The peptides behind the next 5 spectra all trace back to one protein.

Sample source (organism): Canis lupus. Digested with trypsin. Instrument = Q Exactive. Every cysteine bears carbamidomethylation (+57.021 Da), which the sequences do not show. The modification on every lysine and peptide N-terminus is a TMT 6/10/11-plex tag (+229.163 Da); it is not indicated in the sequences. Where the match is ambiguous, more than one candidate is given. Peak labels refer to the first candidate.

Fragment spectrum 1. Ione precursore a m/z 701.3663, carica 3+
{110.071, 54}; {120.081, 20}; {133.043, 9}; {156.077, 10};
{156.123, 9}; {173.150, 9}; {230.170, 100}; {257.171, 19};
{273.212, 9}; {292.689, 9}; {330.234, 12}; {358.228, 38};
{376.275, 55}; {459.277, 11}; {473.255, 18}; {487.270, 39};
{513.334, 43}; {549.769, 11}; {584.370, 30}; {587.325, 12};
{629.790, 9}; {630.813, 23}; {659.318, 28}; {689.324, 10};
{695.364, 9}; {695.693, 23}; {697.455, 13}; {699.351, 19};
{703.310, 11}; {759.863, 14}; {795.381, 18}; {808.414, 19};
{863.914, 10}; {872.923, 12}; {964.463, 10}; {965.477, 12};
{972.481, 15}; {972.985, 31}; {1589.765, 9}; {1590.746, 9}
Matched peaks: 110.071 is H immonium | 120.081 is F immonium | 133.043 is C(cam) immonium | 230.170 is tag ion | 257.171 is y2++ | 292.689 is y3++ | 330.234 is a1+ | 358.228 is b1+ | 376.275 is y1+ | 459.277 is a2+ | 487.270 is b2+ | 513.334 is y2+ | 549.769 is b7++ | 584.370 is y3+ | 629.790 is b8++ | 695.364 is precursor-H2O+++ | 695.693 is precursor-NH3+++ | 697.455 is y4+ | 699.351 is b4+ | 759.863 is b10++ | 795.381 is b11++ | 808.414 is y11++ | 863.914 is b12++ | 1589.765 is b11+
Proposed peptide: QEPDRNECFLAHK [almost certain, 99%]

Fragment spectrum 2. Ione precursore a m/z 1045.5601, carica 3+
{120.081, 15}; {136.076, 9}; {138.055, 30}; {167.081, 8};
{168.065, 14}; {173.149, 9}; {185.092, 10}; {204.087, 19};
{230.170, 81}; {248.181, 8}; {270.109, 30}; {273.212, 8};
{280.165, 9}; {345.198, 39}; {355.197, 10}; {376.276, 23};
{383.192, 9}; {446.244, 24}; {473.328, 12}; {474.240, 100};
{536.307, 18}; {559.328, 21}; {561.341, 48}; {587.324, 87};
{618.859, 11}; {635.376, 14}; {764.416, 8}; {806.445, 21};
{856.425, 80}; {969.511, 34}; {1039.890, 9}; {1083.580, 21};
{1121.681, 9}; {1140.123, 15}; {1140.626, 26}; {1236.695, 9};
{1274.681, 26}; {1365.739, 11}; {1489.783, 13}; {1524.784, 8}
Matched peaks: 120.081 is F immonium | 167.081 is internal-PS-H2O | 185.092 is internal-PS | 230.170 is tag ion | 270.109 is internal-PGD | 345.198 is b1+ | 376.276 is y1+ | 383.192 is internal-LPGD | 446.244 is a2+ | 474.240 is b2+ | 536.307 is y2+ | 559.328 is a3+ | 561.341 is y5++ | 587.324 is b3+ | 618.859 is y6++ | 635.376 is y3+ | 764.416 is y4+ | 806.445 is y9++ | 856.425 is b6+ | 969.511 is b7+ | 1039.890 is precursor-NH3+++ | 1083.580 is y15++ | 1121.681 is y5+ | 1140.123 is y16++ | 1140.626 is y16++ 13C | 1236.695 is y6+ | 1274.681 is y19++ | 1365.739 is y7+
Proposed peptide: DELPGDLPSLAADFVEDKEVCK [almost certain, 99%]

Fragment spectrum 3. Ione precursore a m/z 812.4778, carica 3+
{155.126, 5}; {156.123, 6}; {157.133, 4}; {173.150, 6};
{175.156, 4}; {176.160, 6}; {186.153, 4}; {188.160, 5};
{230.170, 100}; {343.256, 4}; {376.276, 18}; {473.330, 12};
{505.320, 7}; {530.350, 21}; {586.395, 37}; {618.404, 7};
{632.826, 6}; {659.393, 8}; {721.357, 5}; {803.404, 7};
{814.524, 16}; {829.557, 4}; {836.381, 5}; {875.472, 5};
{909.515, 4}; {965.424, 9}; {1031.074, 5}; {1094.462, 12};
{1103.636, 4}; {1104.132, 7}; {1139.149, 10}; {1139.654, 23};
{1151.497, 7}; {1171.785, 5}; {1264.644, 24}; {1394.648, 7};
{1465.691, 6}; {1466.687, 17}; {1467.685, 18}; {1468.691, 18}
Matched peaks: 230.170 is tag ion | 343.256 is b1+ | 376.276 is y1+ | 505.320 is y2+ | 586.395 is y6++ | 618.404 is y3+ | 632.826 is b6++ | 814.524 is y5+ | 829.557 is b3+ | 909.515 is b9++ | 1171.785 is y6+ | 1264.644 is b6+
Proposed peptide: LKECCDKPVLEK [almost certain, 99%]

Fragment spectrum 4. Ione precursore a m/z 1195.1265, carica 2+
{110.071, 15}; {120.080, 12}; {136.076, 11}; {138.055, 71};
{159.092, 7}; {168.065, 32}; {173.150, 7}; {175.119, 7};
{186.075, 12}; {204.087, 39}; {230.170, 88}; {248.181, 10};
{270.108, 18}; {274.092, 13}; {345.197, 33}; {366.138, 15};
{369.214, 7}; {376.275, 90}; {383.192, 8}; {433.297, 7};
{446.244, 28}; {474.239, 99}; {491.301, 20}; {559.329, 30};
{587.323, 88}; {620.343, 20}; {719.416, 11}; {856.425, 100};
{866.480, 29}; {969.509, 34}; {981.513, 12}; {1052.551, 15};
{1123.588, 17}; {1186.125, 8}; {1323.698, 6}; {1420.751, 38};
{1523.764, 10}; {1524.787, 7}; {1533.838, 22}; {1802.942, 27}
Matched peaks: 120.080 is F immonium | 230.170 is tag ion | 270.108 is internal-PGD | 345.197 is b1+ | 369.214 is internal-PSLA | 376.275 is y1+ | 383.192 is internal-LPGD | 446.244 is a2+ | 474.239 is b2+ | 491.301 is y2+ | 559.329 is a3+ | 587.323 is b3+ | 620.343 is y3+ | 719.416 is y4+ | 856.425 is b6+ | 866.480 is y5+ | 969.509 is b7+ | 981.513 is y6+ | 1052.551 is y7+ | 1123.588 is y8+ | 1186.125 is precursor-H2O++ | 1323.698 is y10+ | 1420.751 is y11+ | 1523.764 is b13+ | 1533.838 is y12+ | 1802.942 is y15+
Proposed peptide: DELPGDLPSLAADFVEDK [almost certain, 99%]

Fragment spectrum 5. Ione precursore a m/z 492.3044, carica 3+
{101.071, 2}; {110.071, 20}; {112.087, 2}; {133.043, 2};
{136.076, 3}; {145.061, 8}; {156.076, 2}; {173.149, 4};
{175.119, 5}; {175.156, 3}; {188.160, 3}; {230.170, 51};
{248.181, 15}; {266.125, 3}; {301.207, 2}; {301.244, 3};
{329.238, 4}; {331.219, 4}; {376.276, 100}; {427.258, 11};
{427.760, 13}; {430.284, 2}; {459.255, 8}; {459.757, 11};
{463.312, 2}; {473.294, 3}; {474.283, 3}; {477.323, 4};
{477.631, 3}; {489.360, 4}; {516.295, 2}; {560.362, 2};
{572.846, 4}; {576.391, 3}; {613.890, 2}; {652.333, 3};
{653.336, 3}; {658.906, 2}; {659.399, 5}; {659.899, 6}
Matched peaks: 112.087 is R-NH3 immonium | 230.170 is tag ion | 331.219 is b1+ | 376.276 is y1+ | 477.323 is y2+ | 572.846 is y8++ | 576.391 is y3+
Proposed peptide: TPVSERVTK [highly likely, 95%]

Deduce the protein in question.
Albumin (ALB, P49822).

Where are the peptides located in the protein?
QEPDRNECFLAHK (118-130), LKECCDKPVLEK (299-310), DELPGDLPSLAADFVEDK (320-337), DELPGDLPSLAADFVEDKEVCK (320-341), TPVSERVTK (491-499).

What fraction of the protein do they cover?
56/608 residues (9%).